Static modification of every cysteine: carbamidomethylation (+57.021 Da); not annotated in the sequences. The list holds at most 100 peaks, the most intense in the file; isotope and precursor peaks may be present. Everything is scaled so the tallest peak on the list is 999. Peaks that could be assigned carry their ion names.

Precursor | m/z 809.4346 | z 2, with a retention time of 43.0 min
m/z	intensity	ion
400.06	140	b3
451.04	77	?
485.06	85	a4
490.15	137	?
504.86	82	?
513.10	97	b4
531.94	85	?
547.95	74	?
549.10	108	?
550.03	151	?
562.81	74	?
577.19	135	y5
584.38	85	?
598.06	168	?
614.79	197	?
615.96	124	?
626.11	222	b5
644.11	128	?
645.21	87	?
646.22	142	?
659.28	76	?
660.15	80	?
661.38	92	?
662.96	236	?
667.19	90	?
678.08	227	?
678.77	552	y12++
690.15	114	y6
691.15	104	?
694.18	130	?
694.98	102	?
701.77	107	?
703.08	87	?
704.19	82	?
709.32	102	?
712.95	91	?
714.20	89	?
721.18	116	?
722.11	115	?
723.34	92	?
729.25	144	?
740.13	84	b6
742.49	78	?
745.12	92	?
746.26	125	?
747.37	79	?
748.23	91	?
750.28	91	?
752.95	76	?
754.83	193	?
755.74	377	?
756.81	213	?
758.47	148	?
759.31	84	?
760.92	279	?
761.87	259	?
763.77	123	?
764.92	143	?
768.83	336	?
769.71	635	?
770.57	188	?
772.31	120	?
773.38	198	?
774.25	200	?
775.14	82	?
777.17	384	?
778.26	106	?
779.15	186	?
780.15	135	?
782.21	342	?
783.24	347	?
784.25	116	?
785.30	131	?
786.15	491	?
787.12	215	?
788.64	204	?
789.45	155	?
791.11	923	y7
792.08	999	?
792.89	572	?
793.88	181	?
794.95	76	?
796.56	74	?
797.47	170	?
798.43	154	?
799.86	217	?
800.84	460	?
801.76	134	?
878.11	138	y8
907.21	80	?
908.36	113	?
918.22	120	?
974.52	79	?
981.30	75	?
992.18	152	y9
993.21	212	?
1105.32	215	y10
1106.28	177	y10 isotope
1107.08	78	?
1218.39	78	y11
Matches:
1. YVHLLNSTLTATER: 99%
Modifications: none
Molecular formula: C71H116N20O23
Theoretical neutral mass: 1616.8522 Da
Precursor mass error: +1.5 ppm
Matched intensity: 17%
Cleavages seen: 8 of 13
Observed mass: 1616.855 Da
Order not shown by the fragments: Y1-V2, T10-R14

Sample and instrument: The protease used was trypsin. Acquired with CID fragmentation. Fragment m/z values are accurate only to about 0.5.